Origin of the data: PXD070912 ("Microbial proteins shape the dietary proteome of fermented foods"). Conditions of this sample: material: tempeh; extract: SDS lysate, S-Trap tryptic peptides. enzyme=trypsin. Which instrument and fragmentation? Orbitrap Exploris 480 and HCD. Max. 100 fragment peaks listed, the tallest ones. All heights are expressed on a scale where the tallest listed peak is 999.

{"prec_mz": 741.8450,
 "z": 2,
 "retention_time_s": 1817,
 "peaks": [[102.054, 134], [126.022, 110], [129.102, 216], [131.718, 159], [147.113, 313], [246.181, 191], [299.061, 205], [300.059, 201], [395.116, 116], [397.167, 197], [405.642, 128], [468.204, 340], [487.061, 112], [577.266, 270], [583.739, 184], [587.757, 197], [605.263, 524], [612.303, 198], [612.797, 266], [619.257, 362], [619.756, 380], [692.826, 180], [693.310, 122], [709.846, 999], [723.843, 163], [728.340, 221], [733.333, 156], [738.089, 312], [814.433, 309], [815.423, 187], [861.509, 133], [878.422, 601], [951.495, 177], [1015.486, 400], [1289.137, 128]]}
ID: VC[Carbamidomethyl]HAHPTM[Oxidation]SEAVK
Match probability: 0.99
Modified residues: carbamidomethylation on C2 and oxidation on M8
Theoretical neutral mass: 1481.6755 Da
Intensity explained: 67%
Bonds covered: 7 of 12
Order not shown by the fragments: V1-C2, P6-E10
Ions assigned: 147.113: y1, 246.181: y2, 878.422: y8, 1015.486: y9, 612.303: y11(2+), 397.167: b3, 468.204: b4, 605.263: b5, 583.739: b10(2+), 619.257: b11(2+), 129.102: y1-H2O, 814.433: y8-CH4SO, 951.495: y9-CH4SO, 577.266: a5, 709.846: prec-CH4SO(2+), 733.333: prec-NH3(2+), 102.054: imm E, 619.756: b11(2+) M+1